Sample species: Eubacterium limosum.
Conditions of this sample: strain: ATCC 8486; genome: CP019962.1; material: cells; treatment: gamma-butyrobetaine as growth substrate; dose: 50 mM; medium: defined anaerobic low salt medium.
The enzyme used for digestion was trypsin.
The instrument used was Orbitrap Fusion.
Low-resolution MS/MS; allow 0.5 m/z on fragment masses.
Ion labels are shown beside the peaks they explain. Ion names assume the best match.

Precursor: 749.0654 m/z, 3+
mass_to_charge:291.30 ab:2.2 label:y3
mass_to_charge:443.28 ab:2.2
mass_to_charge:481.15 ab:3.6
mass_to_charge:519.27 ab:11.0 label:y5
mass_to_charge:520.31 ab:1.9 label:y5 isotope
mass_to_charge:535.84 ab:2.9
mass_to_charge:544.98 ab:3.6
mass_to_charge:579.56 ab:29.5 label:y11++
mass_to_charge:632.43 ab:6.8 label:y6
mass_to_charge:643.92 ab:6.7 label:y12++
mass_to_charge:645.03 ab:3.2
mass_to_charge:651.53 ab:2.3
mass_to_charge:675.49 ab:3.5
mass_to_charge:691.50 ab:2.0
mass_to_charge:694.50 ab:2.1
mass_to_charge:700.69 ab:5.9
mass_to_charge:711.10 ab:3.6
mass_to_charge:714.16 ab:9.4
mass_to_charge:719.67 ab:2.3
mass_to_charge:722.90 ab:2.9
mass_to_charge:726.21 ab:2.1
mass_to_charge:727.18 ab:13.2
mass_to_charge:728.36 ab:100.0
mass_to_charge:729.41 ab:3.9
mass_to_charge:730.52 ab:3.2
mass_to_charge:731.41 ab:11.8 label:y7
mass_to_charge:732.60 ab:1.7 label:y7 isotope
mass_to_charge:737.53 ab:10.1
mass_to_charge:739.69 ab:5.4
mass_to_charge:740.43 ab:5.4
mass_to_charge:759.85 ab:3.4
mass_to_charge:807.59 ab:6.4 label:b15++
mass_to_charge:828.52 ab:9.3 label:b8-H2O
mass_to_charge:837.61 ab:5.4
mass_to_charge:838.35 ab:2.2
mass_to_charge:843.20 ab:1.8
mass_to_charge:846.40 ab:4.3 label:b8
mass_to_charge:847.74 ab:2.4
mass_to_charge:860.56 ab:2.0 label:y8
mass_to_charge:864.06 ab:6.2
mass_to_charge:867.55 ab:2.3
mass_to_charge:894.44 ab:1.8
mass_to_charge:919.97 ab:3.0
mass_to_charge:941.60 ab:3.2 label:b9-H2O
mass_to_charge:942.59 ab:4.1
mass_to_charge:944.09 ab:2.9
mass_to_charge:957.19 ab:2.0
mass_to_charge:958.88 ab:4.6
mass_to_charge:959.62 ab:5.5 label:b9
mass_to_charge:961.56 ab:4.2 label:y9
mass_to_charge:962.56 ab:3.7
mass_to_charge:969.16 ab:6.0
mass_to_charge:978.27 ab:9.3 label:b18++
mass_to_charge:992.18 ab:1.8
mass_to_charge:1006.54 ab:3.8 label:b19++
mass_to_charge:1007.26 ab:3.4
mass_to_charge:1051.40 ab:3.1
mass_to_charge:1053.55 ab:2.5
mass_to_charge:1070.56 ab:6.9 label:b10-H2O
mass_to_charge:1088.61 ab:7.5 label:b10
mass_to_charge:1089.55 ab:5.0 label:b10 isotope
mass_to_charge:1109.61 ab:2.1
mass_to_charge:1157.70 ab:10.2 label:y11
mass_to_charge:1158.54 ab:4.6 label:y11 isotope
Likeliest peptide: ETVSTQTVLEPVTEVIEVGSK
Match confidence: confident, 99%
Next best: none found
Modified residues: none; Calculated monoisotopic mass: 2244.1737 Da; Intensity explained: 37%; Backbone bonds with an ion: 10 of 20; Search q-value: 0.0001; Source protein: G5 domain-containing protein (B2M23_18715, A0AAC9QXJ2); Organism: Eubacterium limosum; Observed mass: 2244.174 Da; Stretches of unproven order: E1-V8, P11-V12, E17-V18, S20-K21